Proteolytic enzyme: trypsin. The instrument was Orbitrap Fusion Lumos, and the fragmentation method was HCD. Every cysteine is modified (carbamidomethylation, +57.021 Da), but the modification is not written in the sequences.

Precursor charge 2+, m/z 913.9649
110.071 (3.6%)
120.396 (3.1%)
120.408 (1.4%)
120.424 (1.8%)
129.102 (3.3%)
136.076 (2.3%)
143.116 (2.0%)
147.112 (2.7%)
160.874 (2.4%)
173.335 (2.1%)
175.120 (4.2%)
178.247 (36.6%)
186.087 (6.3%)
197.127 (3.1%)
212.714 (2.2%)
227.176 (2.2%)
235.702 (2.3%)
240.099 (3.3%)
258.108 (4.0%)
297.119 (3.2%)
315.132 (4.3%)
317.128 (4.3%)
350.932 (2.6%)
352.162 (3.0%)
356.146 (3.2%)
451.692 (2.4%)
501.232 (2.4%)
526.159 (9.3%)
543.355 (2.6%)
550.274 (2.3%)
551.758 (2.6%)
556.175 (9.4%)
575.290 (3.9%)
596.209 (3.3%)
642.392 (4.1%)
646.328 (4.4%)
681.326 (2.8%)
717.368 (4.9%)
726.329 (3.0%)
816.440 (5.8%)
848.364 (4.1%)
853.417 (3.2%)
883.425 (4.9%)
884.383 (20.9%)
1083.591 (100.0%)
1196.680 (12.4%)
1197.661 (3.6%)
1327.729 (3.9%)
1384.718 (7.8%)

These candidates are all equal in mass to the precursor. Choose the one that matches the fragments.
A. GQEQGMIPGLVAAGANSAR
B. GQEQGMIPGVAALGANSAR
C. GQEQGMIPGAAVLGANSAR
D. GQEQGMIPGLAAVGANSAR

Option A, GQEQGMIPGLVAAGANSAR. b and y ion matches: 11 for A, 8 for B, 8 for C and 9 for D.

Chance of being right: 0.99
Fragment matches:
175.120 y1
186.087 b2
240.099 internal-QE-H2O
258.108 internal-QE
297.119 b3-H2O
315.132 b3
317.128 internal-QGM
575.290 y6
646.328 y7
717.368 y8
726.329 b7-H2O
816.440 y9
1083.591 y12
1196.680 y13
1327.729 y14
1384.718 y15